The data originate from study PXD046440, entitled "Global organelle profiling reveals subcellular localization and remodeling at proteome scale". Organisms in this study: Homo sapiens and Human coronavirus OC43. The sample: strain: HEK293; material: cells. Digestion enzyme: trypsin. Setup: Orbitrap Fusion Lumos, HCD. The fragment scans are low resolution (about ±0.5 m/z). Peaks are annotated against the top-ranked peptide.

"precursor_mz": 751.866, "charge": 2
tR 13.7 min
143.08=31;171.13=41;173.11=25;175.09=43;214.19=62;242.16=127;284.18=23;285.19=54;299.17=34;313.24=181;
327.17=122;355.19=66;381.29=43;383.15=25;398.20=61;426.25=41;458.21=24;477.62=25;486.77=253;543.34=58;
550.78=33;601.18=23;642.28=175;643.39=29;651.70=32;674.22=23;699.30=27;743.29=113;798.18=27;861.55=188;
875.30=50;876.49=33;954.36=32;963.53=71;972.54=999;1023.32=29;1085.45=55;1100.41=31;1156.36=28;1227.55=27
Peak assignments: 175.09 y1 | 242.16 a2 | 285.19 y2-H2O | 381.29 b3-NH3 | 383.15 y3-NH3 | 398.20 b3 | 642.28 b5 | 643.39 b5 isotope | 861.55 y7 | 1085.45 b9-H2O
First choice: RLQEDPNYSPQR - 75%; SLESNPEQLQAMR - 10%